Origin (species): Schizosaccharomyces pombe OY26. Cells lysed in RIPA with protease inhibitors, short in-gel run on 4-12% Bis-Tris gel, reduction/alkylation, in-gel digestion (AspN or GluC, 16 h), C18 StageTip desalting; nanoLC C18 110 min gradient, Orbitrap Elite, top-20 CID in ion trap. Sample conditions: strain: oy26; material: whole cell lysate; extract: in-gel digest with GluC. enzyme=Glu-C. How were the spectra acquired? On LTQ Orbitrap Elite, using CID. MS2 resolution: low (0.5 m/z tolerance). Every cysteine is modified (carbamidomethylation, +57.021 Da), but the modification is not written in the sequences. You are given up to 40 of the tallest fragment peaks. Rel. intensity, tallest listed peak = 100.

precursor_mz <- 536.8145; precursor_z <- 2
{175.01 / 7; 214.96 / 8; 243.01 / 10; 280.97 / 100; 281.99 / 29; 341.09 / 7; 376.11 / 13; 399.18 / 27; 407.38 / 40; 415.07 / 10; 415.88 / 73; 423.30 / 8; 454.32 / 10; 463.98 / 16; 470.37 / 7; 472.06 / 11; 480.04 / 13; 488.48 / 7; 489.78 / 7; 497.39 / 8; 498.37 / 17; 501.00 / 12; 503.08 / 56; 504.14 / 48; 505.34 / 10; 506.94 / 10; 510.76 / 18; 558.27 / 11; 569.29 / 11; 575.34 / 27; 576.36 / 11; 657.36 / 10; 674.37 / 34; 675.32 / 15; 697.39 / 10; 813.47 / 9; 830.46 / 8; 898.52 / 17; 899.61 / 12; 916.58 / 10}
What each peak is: 175.01 = y1, 376.11 = y3, 575.34 = y5, 674.37 = y6, 830.46 = y7, 415.88 = y7^2+, 243.01 = b2, 399.18 = b3, 498.37 = b4, 569.29 = b5, 697.39 = b6, 898.52 = b8, 558.27 = y5-NH3, 657.36 = y6-NH3, 813.47 = y7-NH3, 214.96 = a2, 470.37 = a4, 576.36 = y5 iso1, 675.32 = y6 iso1
Assignment: LERVAKSNR (0.99)
Modifications: none | Molecular formula: C44H81N17O14 | Monoisotopic mass: 1071.6149 Da | Mass error: -0.4 ppm | Bond coverage: 6 of 8 | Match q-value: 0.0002 | Measured neutral mass: 1071.614 Da